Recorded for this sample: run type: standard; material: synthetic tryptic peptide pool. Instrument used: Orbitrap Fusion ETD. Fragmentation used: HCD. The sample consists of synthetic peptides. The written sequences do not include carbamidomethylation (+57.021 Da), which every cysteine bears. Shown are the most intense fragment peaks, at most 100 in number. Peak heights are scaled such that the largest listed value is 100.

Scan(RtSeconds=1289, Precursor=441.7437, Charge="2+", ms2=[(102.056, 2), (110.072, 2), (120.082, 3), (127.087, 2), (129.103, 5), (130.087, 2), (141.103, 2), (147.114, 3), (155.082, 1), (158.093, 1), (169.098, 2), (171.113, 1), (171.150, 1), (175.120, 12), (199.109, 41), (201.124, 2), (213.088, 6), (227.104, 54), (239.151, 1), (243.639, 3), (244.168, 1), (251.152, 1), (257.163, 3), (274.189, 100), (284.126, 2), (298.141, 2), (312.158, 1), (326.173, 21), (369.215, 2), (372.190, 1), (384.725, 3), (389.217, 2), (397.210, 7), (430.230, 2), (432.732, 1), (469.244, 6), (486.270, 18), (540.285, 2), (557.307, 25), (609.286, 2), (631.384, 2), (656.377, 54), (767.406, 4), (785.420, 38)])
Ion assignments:
* 102.056 = imm. E
* 141.103 = internal AP-CO
* 158.093 = y1-NH3
* 169.098 = internal AP
* 171.113 = internal VA
* 175.120 = y1
* 199.109 = a2
* 213.088 = internal PD
* 227.104 = b2
* 243.639 = y4++
* 257.163 = y2-NH3
* 274.189 = y2
* 284.126 = internal APD
* 312.158 = internal PDV
* 326.173 = b3
* 369.215 = a4
* 372.190 = y3-NH3
* 389.217 = y3
* 397.210 = b4
* 432.732 = p-H2O++
* 469.244 = y4-NH3
* 486.270 = y4
* 540.285 = y5-NH3
* 557.307 = y5
* 609.286 = b6
* 656.377 = y6
* 767.406 = y7-H2O
* 785.420 = y7
Suggested sequence: PEVAPDVR
ID confidence: very likely, 90%
Mods: none
Chemical formula: C38H63N11O13
Cleavages seen: 7 of 7
Precursor neutral mass: 881.473 Da
Cleavage: one end was not made by the enzyme
Order not shown by the fragments: none